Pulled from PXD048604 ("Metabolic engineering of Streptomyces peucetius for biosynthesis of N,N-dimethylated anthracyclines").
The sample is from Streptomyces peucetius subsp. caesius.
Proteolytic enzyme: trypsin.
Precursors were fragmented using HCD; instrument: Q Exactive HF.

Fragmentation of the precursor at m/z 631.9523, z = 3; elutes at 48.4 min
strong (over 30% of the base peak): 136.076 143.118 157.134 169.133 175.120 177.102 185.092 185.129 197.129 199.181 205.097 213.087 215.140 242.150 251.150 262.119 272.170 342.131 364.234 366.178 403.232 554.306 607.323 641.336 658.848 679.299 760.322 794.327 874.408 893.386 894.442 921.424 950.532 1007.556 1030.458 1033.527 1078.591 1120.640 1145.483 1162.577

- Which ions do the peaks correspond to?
  175.120 y1 +R | 679.299 y5 | 794.327 y6 +D | 893.386 y7 +V | 1030.458 y8 +H | 1145.483 y9 +D | 760.322 y12 2+ +TC[+57.0215]L | 205.097 b2 +FG | 262.119 b3 +G | 177.102 a2 | 366.178 int. LDH

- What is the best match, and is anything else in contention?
  FGGLTC[+57.0215]LDHVDVNMC[+57.0215]R
Posterior probability: 99%
Lower-ranked matches: n/a

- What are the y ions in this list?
  y1, y5, y6, y7, y8, y9 and y12.

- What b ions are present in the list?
  b2 and b3.

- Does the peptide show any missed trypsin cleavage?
  It has none.